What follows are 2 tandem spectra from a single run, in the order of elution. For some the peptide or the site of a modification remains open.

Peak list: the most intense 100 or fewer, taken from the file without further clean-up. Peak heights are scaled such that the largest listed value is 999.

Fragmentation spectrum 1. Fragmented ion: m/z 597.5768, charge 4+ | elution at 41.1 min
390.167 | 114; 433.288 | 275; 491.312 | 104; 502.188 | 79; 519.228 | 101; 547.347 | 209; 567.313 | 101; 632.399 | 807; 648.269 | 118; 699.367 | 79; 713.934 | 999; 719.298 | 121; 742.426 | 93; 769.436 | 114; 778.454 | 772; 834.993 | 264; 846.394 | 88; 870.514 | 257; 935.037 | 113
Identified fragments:
713.934 → y12++
632.399 → y11++
778.454 → y13++
433.288 → y7++
834.993 → y14++
870.514 → y15++
547.347 → y9++
719.298 → b6+
648.269 → b5+
769.436 → y13-H2O++
935.037 → y16++
519.228 → b4+
502.188 → b4-NH3+
Sequence: (+57.02)-FNAEEAIEYGLIDKIVRPPR 35%; else something else 65%

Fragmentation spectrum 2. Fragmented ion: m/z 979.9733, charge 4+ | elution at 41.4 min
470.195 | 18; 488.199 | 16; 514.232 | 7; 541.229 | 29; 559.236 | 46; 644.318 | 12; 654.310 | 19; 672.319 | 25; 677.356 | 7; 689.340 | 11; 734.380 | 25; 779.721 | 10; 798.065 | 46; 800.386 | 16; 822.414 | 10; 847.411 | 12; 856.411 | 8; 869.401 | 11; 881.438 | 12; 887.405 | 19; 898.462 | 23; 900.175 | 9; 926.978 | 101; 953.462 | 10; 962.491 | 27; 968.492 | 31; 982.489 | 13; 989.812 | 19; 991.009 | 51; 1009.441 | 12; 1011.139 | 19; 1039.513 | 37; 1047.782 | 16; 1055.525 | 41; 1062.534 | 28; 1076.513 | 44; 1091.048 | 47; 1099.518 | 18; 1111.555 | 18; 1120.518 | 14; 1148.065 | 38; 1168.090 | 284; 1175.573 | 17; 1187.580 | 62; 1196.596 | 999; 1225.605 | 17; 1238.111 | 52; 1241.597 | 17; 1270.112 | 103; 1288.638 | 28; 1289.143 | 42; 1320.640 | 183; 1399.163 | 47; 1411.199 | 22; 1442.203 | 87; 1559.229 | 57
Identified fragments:
1196.596 → y20++
1320.640 → y22++
1270.112 → y21++
926.978 → y15++
1442.203 → y25++
1187.580 → y20-H2O++
1559.229 → y27++
1238.111 → y21-CH4SO++
991.009 → y16++
1091.048 → y18++
559.236 → b6+
798.065 → y20+++
1289.143 → y22-CH4SO++ 13C
1055.525 → y17++
1148.065 → y19++
1039.513 → y9+
968.492 → y8+
541.229 → b6-H2O+
1288.638 → y22-CH4SO++
734.380 → y6+
672.319 → b7+
887.405 → b9+
654.310 → b7-H2O+
470.195 → b5-H2O+
1225.605 → y10+
488.199 → b5+
800.386 → b8+
982.489 → y16-NH3++
881.438 → y7+
869.401 → b9-H2O+
Sequence: SAAEEALQSFSGVTM(+15.99)PNAEQPFRLNWASFSTGEK(+57.02)R 50%; else SAAEEALQSFSGVTM(+15.99)PNAEQPFRLNWASFSTGE(+57.02)KR 20%; else something else 30%

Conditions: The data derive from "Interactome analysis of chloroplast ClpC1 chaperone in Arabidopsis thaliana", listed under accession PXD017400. Sample: Arabidopsis thaliana. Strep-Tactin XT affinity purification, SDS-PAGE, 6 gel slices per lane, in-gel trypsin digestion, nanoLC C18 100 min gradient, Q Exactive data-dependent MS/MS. The sample: material: rosette leaf, StrepTactin affinity eluate. Digestion: trypsin. Data acquired on Q Exactive.